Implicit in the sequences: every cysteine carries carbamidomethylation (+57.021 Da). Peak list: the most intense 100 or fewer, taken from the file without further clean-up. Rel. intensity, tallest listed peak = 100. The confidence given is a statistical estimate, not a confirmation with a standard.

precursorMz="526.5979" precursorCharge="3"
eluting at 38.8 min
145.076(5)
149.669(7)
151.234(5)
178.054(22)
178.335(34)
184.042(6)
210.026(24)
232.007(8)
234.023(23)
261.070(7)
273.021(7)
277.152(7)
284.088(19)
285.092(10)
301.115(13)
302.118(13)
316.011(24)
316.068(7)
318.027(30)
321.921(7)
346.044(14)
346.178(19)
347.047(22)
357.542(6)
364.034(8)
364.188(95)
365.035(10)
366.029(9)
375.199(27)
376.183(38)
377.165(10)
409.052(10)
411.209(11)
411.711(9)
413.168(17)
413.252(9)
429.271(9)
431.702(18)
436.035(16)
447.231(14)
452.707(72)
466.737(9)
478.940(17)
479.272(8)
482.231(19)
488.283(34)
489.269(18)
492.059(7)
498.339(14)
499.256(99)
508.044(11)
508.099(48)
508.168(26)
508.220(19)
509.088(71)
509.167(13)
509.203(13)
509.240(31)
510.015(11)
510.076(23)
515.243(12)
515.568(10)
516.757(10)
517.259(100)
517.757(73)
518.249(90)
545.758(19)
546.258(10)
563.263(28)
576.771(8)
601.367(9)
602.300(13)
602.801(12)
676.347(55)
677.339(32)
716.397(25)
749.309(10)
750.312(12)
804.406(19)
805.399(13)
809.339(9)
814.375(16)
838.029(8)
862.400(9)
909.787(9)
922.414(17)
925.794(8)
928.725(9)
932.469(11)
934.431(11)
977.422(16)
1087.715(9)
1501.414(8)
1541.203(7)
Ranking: {"NDDLYAGIDLINNK": "good, 90%"}
Modifications: none
Formula: C68H108N18O25
Calculated mass: 1576.7733 Da
Precursor error: -0.9 ppm
Share of listed intensity explained: 7%
Backbone bonds with an ion: 5 of 13
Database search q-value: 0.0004
Stretches of unproven order: N1-G7, N12-K14
Identified fragments:
m/z 488.283: y4
m/z 375.199: y3
m/z 716.397: y6
m/z 977.422: b9
m/z 749.309: b7
m/z 862.400: b8
m/z 601.367: y5

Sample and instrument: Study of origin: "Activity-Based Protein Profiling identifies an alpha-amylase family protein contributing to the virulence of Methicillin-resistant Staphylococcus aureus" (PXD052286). The sample is from Staphylococcus aureus. Sample details: strain: USA300 JE2; material: cells; medium: tryptic soy agar with 100 mM MgCl2; time: 24 h growth; extract: streptavidin enrichment of probe-labelled proteins. For digestion, trypsin was used. Fragmentation by CID; spectra measured on LTQ Orbitrap.